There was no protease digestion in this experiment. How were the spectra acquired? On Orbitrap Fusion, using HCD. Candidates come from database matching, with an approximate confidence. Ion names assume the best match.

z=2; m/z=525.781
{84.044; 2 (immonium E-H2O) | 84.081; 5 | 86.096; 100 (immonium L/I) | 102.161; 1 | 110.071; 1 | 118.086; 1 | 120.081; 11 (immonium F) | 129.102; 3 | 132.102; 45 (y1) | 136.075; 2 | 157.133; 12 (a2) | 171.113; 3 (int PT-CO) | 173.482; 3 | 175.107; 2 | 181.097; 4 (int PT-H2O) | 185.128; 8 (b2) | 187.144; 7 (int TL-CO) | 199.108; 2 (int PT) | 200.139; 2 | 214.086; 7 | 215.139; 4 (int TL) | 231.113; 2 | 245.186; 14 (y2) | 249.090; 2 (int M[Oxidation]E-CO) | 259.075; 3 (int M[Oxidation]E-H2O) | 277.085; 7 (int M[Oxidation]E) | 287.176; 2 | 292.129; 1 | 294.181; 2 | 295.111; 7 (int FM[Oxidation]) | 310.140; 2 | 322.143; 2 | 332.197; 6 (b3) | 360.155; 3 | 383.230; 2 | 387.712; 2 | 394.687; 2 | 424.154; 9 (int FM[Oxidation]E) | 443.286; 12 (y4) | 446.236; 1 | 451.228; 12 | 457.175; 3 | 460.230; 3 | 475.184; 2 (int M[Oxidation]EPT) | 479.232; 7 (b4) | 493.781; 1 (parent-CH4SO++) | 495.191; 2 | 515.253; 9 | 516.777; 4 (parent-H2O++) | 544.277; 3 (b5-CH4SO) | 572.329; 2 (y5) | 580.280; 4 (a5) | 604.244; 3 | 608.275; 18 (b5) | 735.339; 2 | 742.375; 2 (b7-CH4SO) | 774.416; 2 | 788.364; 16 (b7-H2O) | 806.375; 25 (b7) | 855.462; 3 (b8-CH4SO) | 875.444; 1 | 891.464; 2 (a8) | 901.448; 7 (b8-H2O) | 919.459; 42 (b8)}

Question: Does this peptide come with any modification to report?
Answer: Yes, the peptide carries oxidation on M4.

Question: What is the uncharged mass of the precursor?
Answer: 1049.547 Da, calculated as (m/z − 1.00728) × 2.

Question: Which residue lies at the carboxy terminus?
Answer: L/I, that is, leucine or isoleucine.

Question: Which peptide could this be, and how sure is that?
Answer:
#1 ALFM[Oxidation]EPTLL (99%)

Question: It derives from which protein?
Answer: ATP-binding cassette sub-family F member 1 (ABCF1, Q8NE71), residues 465 to 473.

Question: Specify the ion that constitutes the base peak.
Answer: The ion observed at m/z 86.096 is immonium L/I. It represents the immonium ion of leucine or isoleucine.